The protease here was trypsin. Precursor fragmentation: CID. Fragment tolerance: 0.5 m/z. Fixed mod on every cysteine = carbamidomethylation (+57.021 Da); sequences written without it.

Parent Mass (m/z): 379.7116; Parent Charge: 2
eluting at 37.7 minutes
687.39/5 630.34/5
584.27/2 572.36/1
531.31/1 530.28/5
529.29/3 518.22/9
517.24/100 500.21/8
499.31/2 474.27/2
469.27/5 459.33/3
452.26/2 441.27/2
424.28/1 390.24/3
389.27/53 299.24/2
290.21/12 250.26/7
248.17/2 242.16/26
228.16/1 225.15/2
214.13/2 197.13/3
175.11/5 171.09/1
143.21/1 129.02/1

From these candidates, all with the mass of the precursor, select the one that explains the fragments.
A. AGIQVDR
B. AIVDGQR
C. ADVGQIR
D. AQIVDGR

The answer is A. The counts of b and y ions that match are 10 for A, 3 for B, 4 for C and 3 for D.

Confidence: very strong, 99%
Peak assignments:
175.11 y1+
290.21 y2+
389.27 y3+
517.24 y4+
630.34 y5+
687.39 y6+
242.16 b3+
469.27 b5+
584.27 b6+
499.31 y4-H2O+
500.21 y4-NH3+
250.26 y4-H2O++
214.13 a3+
390.24 y3+ isotope
518.22 y4+ isotope